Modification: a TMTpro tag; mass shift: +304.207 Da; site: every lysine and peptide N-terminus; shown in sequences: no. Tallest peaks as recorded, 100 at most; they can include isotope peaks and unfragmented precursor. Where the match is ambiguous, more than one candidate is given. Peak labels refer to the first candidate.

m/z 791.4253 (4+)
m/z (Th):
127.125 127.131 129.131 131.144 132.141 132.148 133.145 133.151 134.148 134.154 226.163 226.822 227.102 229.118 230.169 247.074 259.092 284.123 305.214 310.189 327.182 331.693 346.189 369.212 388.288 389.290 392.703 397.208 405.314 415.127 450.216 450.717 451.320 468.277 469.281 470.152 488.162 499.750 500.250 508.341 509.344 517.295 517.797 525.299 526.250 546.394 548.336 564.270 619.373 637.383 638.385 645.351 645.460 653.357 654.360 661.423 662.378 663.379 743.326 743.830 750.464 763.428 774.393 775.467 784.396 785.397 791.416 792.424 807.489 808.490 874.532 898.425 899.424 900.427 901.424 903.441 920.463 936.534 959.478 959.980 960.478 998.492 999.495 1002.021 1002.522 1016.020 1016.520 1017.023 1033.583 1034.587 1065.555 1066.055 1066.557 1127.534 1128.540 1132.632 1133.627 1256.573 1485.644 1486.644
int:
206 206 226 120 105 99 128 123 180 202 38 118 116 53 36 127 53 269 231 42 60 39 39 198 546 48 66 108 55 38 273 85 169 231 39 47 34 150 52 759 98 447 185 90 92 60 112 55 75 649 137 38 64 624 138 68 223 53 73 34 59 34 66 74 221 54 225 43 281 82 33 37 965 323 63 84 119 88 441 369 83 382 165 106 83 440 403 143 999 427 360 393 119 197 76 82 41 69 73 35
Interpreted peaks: 451.32 = y1 | 226.16 = y1++ | 508.34 = y2 | 637.38 = y3 | 750.46 = y4 | 807.49 = y5 | 936.53 = y6 | 1033.58 = y7 | 517.30 = y7++ | 468.28 = b1 | 525.30 = b2 | 653.36 = b3 | 784.40 = b4 | 899.42 = b5 | 998.49 = b6 | 1127.53 = b7 | 1256.57 = b8 | 1485.64 = b10 | 959.48 = b11++ | 1016.02 = b12++ | 1065.56 = b13++ | 619.37 = y3-H2O | 310.19 = y3-H2O++ | 227.10 = internal PE | 229.12 = internal VE | 247.07 = internal MD | 259.09 = internal EE | 284.12 = internal PEG | 397.21 = internal PEGI | 488.16 = internal EEND | 526.25 = internal PEGIE | 546.39 = internal KL | 548.34 = internal DK | 645.46 = internal KLV | 661.42 = internal DKL | 662.38 = internal NDK | 775.47 = internal NDKL | 791.42 = internal ENDK | 305.21 = cleaved tag | 127.13 = tag reporter | 127.13 = tag reporter | 129.13 = tag reporter | 131.14 = tag reporter | 132.14 = tag reporter | 132.15 = tag reporter | 133.15 = tag reporter | 133.15 = tag reporter | 134.15 = tag reporter | 134.15 = tag reporter | 469.28 = b1 M+1 | 509.34 = y2 M+1 | 517.80 = y7++ M+1 | 638.39 = y3 M+1 | 654.36 = b3 M+1 | 663.38 = internal NDK M+1 | 785.40 = b4 M+1 | 792.42 = internal ENDK M+1 | 808.49 = y5 M+1 | 900.43 = b5 M+1 | 901.42 = b5 M+2 | 959.98 = b11++ M+1 | 960.48 = b11++ M+2 | 999.50 = b6 M+1 | 1016.52 = b12++ M+1 | 1017.02 = b12++ M+2 | 1034.59 = y7 M+1 | 1066.06 = b13++ M+1 | 1066.56 = b13++ M+2 | 1128.54 = b7 M+1 | 1486.64 = b10 M+1
Likeliest peptide: YGQMDVEENDKLVPEGIEGK (99%)
Molecular formula: C120[13C]21H227N27[15N]6O45S; Calculated mass: 3161.6736 Da; Mass error: -0.5 ppm; Bonds covered: 18 of 19; Source protein: Inosine-5'-monophosphate dehydrogenase (guaB, Q6MLD1); Species: Bdellovibrio bacteriovorus; Residues whose order the peaks leave open: N9-D10

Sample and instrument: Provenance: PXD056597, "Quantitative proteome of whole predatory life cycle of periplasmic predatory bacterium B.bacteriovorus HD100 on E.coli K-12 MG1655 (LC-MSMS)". The sample originates from Bdellovibrio bacteriovorus HD100. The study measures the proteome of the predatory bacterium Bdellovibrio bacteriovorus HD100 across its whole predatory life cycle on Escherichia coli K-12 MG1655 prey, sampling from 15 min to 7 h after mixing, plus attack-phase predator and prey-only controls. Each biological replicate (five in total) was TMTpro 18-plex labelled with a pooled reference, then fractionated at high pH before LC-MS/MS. The sample: strain: HD100 and K-12 MG1655; material: cell pellet; genotype: wild type; medium: Ca/HEPES buffer. Protein cleavage by trypsin. Tandem mass spectra were obtained on Orbitrap Fusion Lumos.